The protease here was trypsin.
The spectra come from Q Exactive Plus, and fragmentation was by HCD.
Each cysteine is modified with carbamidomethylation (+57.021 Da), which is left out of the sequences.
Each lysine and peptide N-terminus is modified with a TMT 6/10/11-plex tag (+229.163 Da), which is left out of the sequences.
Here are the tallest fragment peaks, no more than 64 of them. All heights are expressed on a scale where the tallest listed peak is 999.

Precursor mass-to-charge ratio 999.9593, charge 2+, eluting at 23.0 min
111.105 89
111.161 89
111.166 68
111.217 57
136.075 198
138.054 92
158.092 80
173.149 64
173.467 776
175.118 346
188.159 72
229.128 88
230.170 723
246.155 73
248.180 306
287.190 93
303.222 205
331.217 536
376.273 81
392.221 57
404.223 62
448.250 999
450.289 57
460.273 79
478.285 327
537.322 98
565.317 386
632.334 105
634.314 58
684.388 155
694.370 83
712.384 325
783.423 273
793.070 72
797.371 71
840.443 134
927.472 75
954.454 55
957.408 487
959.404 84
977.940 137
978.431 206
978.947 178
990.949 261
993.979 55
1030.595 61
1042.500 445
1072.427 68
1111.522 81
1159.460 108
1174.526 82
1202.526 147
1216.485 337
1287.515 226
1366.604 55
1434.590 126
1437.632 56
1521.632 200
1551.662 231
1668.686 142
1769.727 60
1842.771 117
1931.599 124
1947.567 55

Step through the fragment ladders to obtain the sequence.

Since the precursor at m/z 999.9593 has charge 2+, its neutral mass is 1997.904 Da.

y fragments, read from the C-terminus, starting with one water and one proton (19.018):
y1 175.118: +156.100 = R
y2 246.155: +71.037 = A
y4 448.250: +202.095 = maybe A + M, or T + T; order not shown
y? 634.314: +186.064 = maybe W, or A + D, or E + G; order not shown
y? 797.371: +163.057 = Y
y? 957.408: +160.037 = C(+57.02)
y? 1072.427: +115.019 = D
y? 1159.460: +87.033 = S
y? 1216.485: +57.025 = G
y? 1287.515: +71.030 = A
y? 1434.590: +147.075 = F
y? 1521.632: +87.042 = S
y? 1668.686: +147.054 = F
Interval from the last y ion to the full peptide (MH+): 330.23 = T with the terminal +229.16

Take a proton (1.007) as the start and read the b series from the N-terminus:
b1 331.217: +330.210 = T with the terminal +229.16
b2 478.285: +147.068 = F
b3 565.317: +87.032 = S
b4 712.384: +147.067 = F
b5 783.423: +71.039 = A
b6 840.443: +57.020 = G
b7 927.472: +87.029 = S
b8 1042.500: +115.028 = D
b9 1202.526: +160.026 = C(+57.02)
b? 1551.662: +349.136 = maybe W + Y; order not shown

These singly charged ions give only part of the sequence: TFSFAGSDCY<186.064><202.095>AR.

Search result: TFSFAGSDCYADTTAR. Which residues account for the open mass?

AD accounts for the 186.064 gap (calc. 186.064).
TT accounts for the 202.095 gap (calc. 202.095).
Calculated mass 1997.899 Da; observed 1997.904 Da.

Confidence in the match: 0.99
Peak assignments:
| m/z | ion |
|---|---|
| 136.08 | imm. Y |
| 158.09 | y1-17 |
| 175.12 | y1 |
| 229.13 | y2-17 |
| 230.17 | tag ion |
| 246.16 | y2 |
| 303.22 | a1 |
| 331.22 | b1 |
| 448.25 | y4 |
| 450.29 | a2 |
| 460.27 | b2-18 |
| 478.29 | b2 |
| 537.32 | a3 |
| 565.32 | b3 |
| 634.31 | y6 |
| 684.39 | a4 |
| 694.37 | b4-18 |
| 712.38 | b4 |
| 783.42 | b5 |
| 797.37 | y7 |
| 840.44 | b6 |
| 927.47 | b7 |
| 957.41 | y8 |
| 990.95 | p-18(2+) |
| 1042.50 | b8 |
| 1072.43 | y9 |
| 1159.46 | y10 |
| 1202.53 | b9 |
| 1216.49 | y11 |
| 1287.52 | y12 |
| 1434.59 | y13 |
| 1521.63 | y14 |
| 1551.66 | b12 |
| 1668.69 | y15 |